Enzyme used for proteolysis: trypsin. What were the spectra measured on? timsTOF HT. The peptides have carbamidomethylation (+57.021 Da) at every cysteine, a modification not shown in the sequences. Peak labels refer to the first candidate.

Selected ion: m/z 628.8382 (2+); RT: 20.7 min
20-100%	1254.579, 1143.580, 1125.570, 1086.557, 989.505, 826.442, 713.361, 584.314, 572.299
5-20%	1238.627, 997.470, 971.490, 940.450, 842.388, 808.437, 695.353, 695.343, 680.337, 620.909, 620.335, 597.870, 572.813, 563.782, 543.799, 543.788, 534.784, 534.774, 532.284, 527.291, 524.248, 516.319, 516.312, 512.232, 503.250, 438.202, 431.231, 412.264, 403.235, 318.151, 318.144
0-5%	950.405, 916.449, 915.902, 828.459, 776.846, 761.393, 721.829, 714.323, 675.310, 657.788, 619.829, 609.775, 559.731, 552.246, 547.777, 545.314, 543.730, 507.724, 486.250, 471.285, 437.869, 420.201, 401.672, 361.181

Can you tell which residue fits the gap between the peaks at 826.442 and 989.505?
It works out to 163.063, which fits tyrosine (Y) (residue mass 163.063).

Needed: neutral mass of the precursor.
The m/z less the proton mass (1.00728), all multiplied by 2, is 1255.662 Da.

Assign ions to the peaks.
* 318.144 = int(GPY)
* 403.235 = a4
* 412.264 = y3
* 431.231 = b4
* 486.250 = y8-H2O²⁺
* 503.250 = int(PYLE)
* 527.291 = y4
* 534.774 = y9-H2O²⁺
* 543.788 = y9²⁺
* 563.782 = y10-NH3²⁺
* 572.299 = y10²⁺
* 584.314 = y5
* 619.829 = precursor-H2O²⁺
* 620.335 = precursor-H2O²⁺ M+1
* 695.343 = y6-H2O
* 713.361 = y6
* 808.437 = y7-H2O
* 826.442 = y7
* 971.490 = y8-H2O
* 989.505 = y8
* 1086.557 = y9
* 1125.570 = y10-H2O
* 1143.580 = y10

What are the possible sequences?
LGPYLEGDHKK
Confidence: 99%
Could also be: none in contention